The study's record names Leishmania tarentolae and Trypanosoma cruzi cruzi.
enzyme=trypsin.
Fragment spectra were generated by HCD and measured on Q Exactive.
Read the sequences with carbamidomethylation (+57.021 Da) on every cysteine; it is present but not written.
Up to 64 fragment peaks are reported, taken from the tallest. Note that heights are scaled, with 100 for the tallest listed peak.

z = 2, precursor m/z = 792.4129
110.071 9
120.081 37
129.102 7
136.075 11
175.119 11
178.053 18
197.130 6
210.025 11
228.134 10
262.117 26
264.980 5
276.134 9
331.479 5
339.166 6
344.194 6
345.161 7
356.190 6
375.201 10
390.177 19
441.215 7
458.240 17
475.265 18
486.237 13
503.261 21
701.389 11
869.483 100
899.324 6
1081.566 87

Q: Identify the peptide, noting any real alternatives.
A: GAFNLPDPAPTKAER
Reliability: 0.99
Could also be: -

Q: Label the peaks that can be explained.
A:
imm. F	120.081
y1	175.119
int(NL)	228.134
int(FN)	262.117
b3	276.134
y3	375.201
b4	390.177
a5	475.265
b5-NH3	486.237
b5	503.261
y6	701.389
y8	869.483
y10	1081.566